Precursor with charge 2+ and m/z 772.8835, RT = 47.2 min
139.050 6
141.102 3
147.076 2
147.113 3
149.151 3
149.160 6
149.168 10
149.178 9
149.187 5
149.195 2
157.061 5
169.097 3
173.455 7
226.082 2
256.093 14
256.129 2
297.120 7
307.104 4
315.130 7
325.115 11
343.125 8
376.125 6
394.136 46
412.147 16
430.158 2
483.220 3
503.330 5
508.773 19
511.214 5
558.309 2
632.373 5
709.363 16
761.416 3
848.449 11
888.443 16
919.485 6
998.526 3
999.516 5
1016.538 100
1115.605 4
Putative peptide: (-17.03)-QGSSSVPASEESIRK
Chance of being right: 99%
Alternatives: none in contention
Molecular formula: C63H105N19O26; Monoisotopic mass: 1543.7478 Da; Bonds covered: 10 of 14; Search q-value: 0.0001; Protein match: Divergent AAA domain protein (HMPREF0397_0989, D5RCQ4); Position in protein: 114-128; Taxon: Fusobacterium nucleatum; Precursor neutral mass: 1543.752 Da; Order not shown by the fragments: Q1-S3, S12-R14
Fragment matches: internal PA-28 = 141.102 | y1 = 147.113 | internal PA = 169.097 | b3 = 256.093 | internal PAS = 256.129 | a4 = 315.130 | b4-18 = 325.115 | b4 = 343.125 | b5-18 = 412.147 | b5 = 430.158 | y4 = 503.330 | y9^2 = 508.773 | b6-18 = 511.214 | y10^2 = 558.309 | y5 = 632.373 | y6 = 761.416 | y7 = 848.449 | y8 = 919.485 | y9-18 = 998.526 | y9-17 = 999.516 | y9 = 1016.538 | y10 = 1115.605

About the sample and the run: The sample under study is from Fusobacterium nucleatum subsp. nucleatum ATCC 23726. Conditions of this sample: strain: ATCC 23726; material: cells; genome: NZ_CP028109.1. Protein cleavage by trypsin. Instrument and fragmentation method: Orbitrap Fusion, HCD.